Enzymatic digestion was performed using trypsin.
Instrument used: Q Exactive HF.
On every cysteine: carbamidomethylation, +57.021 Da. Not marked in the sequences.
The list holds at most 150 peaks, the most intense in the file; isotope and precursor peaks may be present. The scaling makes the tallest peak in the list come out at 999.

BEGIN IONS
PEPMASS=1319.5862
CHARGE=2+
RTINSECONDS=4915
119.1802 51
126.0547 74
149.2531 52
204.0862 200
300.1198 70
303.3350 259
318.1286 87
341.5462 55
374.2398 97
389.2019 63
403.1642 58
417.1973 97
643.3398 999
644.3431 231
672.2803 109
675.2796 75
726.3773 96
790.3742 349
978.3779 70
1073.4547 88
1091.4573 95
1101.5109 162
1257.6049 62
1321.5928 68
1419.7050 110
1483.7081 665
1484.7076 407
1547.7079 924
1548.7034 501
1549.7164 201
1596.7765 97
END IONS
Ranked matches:
- TTDVTGNCELPEGVEM[Oxidation]VM[Oxidation]PGDNIK | highly likely
Modifications: oxidation on M16 and oxidation on M18
Intensity explained: 82%
Cleavages seen: 8 of 23
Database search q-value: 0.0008
Stretches of unproven order: T1-D3, T5-E9, P11-E12, G13-V17, P19-D21, N22-K24
Peak annotations:
y3: 374.2398
y6: 643.3398
y7: 790.3742
y12: 1321.5928
y14: 1547.7079
b3: 318.1286
b4: 417.1973
b9: 978.3779
b10: 1091.4573
y7-CH4SO: 726.3773
y12-CH4SO: 1257.6049
y14-CH4SO: 1483.7081
b3-H2O: 300.1198
b7-NH3: 672.2803
b10-H2O: 1073.4547
a4: 389.2019
CEL internal: 403.1642
y6 iso1: 644.3431
y14-CH4SO iso1: 1484.7076
y14 iso1: 1548.7034
y14 iso2: 1549.7164